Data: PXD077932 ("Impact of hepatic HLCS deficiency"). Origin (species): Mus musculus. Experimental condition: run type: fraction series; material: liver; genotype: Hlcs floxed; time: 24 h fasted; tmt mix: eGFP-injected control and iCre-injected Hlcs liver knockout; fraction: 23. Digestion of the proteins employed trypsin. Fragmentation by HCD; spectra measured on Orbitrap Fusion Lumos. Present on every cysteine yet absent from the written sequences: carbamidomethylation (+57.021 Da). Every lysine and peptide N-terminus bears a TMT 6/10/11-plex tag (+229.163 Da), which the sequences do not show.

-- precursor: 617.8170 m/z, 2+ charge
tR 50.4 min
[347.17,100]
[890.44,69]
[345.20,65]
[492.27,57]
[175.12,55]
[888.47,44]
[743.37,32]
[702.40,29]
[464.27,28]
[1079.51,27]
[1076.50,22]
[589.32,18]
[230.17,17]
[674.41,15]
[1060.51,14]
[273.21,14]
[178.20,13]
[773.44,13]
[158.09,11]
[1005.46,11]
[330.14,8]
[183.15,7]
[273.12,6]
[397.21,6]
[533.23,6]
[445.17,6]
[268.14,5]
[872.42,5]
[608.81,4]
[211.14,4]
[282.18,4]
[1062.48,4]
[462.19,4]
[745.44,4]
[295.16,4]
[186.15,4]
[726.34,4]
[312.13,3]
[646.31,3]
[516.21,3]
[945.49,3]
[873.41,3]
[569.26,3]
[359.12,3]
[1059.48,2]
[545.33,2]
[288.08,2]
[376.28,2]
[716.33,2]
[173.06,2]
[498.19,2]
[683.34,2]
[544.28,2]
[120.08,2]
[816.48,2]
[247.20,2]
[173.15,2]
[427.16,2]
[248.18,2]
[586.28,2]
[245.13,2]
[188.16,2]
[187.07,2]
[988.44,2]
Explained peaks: y1 = 175.12, y3 = 347.17, y4 = 462.19, y5 = 533.23, y6 = 646.31, y7 = 743.37, y8 = 890.44, b1 = 345.20, b2 = 492.27, b3 = 589.32, b4 = 702.40, b5 = 773.44, b6 = 888.47, b7 = 945.49, b8 = 1060.51, y1-NH3 = 158.09, y2-NH3 = 273.12, y3-NH3 = 330.14, y4-NH3 = 445.17, y5-NH3 = 516.21, y7-NH3 = 726.34, y8-H2O = 872.42, y8-NH3 = 873.41, a2 = 464.27, a4 = 674.41, a5 = 745.44, p-H2O^2 = 608.81, internal N[Deamidated]G = 173.06, internal PI-CO = 183.15, internal AN[Deamidated] = 187.07, internal PI = 211.14, internal FP = 245.13, internal PIA = 282.18, internal N[Deamidated]GD = 288.08, internal AN[Deamidated]GD = 359.12, internal PIAN[Deamidated] = 397.21, internal PIAN[Deamidated]GD = 569.26, Imm-F = 120.08, tag ion = 230.17
Assignment: DFPIAN[Deamidated]GDR - 99%
PTMs: deamidation on N6; Elemental formula: C51[13C]4H84N13[15N]O18; Calculated mass: 1233.6193 Da; Intensity explained: 83%; Bonds covered: 8 of 8; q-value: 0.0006; Order not fixed by the main ion series: none